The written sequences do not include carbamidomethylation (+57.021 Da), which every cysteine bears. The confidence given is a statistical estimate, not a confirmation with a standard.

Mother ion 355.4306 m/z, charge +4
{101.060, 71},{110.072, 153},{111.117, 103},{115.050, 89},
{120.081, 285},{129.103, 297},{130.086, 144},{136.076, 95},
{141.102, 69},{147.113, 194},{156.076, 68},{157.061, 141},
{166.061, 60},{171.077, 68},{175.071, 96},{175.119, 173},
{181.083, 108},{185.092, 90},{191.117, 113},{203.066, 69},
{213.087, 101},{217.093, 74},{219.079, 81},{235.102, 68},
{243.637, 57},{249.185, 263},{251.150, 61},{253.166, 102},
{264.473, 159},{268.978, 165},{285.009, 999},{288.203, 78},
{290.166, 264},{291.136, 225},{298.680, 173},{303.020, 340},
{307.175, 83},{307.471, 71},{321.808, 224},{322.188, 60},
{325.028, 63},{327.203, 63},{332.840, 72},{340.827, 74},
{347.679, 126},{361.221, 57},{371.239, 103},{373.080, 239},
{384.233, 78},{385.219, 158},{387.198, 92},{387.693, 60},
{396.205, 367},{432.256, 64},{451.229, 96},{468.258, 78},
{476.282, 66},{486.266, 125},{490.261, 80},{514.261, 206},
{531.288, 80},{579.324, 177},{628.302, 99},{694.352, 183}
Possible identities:
1) LRDENPDFREK [high]
PTMs: none | Share of listed intensity explained: 35% | Cleavages seen: 7 of 10 | Order taken from the database: L1-D3, R9-E10
Labelled peaks: 396.205 -> y6²⁺ | 129.103 -> y1-H2O | 120.081 -> imm(F) | 290.166 -> y4²⁺ | 514.261 -> b4 | 147.113 -> y1 | 694.352 -> y5 | 579.324 -> y4 | 264.473 -> y6³⁺ | 385.219 -> b3 | 130.086 -> y1-NH3 | 347.679 -> y5²⁺ | 486.266 -> a4 | 253.166 -> b2-NH3 | 628.302 -> b5 | 387.198 -> y6-H2O²⁺ | 432.256 -> y3 | 387.693 -> y6-NH3²⁺

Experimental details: Organism of origin: Mus musculus. Sample details: strain: E14 mouse embryonic stem cells; material: cell lysate; genotype: stable expression of human PADI4; extract: cyclic peptide pull-down. Digestion protease: trypsin. Instrument: Q Exactive (fragmentation by HCD).